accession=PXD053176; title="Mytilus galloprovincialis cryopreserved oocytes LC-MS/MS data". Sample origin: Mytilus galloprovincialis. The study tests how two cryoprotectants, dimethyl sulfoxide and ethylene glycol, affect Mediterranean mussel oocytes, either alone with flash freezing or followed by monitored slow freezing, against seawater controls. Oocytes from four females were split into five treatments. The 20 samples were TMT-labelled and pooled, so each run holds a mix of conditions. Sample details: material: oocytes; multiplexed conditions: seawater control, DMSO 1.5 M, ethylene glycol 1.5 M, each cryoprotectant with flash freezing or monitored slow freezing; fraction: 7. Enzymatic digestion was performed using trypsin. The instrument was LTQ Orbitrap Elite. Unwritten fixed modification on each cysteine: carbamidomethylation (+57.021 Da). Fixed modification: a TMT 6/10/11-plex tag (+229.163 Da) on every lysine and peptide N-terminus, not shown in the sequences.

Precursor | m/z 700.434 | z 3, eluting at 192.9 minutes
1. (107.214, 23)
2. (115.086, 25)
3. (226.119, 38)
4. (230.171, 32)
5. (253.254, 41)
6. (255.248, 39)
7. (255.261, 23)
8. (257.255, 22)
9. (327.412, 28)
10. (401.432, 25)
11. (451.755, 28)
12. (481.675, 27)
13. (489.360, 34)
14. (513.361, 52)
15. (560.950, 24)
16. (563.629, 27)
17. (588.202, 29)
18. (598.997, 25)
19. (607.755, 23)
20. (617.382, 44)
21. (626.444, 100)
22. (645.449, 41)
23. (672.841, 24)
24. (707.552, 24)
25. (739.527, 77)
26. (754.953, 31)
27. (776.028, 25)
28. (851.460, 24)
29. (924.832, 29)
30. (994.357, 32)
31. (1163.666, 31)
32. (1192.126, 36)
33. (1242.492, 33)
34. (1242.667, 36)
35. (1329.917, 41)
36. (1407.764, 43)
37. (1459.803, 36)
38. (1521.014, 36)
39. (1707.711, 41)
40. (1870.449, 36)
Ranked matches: {"GLILLPQEVDFGVLK": 0.90}
Formula: C94[13C]8H169N19[15N]2O25
Theoretical neutral mass: 2098.2808 Da
Protein: Sperm-associated antigen 17 (MGAL_10B059837, A0A8B6EU46)
Residues: 2158-2172
Species: Mytilus galloprovincialis
Neutral mass: 2098.280 Da
Fragment ions:
- y2, 489.360
- y4, 645.449
- b3, 513.361
- b4, 626.444
- b5, 739.527
- whole tag, 230.171